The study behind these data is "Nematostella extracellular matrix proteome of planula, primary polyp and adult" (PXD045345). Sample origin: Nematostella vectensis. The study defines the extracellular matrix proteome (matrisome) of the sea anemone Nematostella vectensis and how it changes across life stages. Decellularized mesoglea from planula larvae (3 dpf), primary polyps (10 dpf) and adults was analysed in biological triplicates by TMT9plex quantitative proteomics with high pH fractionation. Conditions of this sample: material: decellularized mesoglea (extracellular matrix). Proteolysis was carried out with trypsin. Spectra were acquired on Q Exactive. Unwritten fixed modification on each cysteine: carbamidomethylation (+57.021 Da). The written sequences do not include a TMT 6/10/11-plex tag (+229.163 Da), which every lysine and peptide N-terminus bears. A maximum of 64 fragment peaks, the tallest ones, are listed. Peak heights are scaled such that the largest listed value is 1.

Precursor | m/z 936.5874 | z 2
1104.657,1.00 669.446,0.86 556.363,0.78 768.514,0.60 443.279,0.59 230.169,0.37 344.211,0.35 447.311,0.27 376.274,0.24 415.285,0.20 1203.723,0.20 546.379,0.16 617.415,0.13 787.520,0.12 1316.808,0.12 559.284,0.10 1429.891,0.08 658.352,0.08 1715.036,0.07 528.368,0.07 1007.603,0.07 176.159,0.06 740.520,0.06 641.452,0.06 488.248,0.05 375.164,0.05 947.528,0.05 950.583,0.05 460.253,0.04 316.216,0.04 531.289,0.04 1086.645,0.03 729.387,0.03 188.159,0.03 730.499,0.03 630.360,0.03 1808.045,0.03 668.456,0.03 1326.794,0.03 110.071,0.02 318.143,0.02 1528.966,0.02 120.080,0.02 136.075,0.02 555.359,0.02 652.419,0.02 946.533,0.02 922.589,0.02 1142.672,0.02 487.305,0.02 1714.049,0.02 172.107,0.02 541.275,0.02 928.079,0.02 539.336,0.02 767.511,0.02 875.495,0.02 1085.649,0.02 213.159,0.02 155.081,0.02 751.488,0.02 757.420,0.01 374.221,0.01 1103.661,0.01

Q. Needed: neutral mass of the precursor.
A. The expression (m/z − 1.00728) × 2 evaluates to 1871.160 Da.

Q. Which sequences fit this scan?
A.
  NVIIVPGYGLAVAK: 99%

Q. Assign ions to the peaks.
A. {"imm Y": 136.075, "internal-PG": 155.081, "internal-VI": 213.159, "intact tag": 230.169, "a1": 316.216, "internal-PGY": 318.143, "b1": 344.211, "internal-PGYG": 375.164, "y1": 376.274, "a2": 415.285, "b2": 443.279, "y2": 447.311, "internal-PGYGL": 488.248, "a3": 528.368, "b3-NH3": 539.336, "y3": 546.379, "b3": 556.363, "internal-PGYGLA": 559.284, "y4": 617.415, "a4": 641.452, "b4-NH3": 652.419, "b4": 669.446, "y5": 730.499, "a5": 740.520, "b5-NH3": 751.488, "b5": 768.514, "y6": 787.520, "b7": 922.589, "prec-NH3++": 928.079, "y7": 950.583, "y8": 1007.603, "b8": 1085.649, "y9": 1104.657, "b9": 1142.672, "y10": 1203.723, "y11": 1316.808, "b11": 1326.794, "y12": 1429.891, "y13": 1528.966}

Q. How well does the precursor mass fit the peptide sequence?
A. Theory gives m/z 936.5898; the error is then -2.5 ppm.

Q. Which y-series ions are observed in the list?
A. y1, y2, y3, y4, y5, y6, y7, y8, y9, y10, y11, y12 and y13.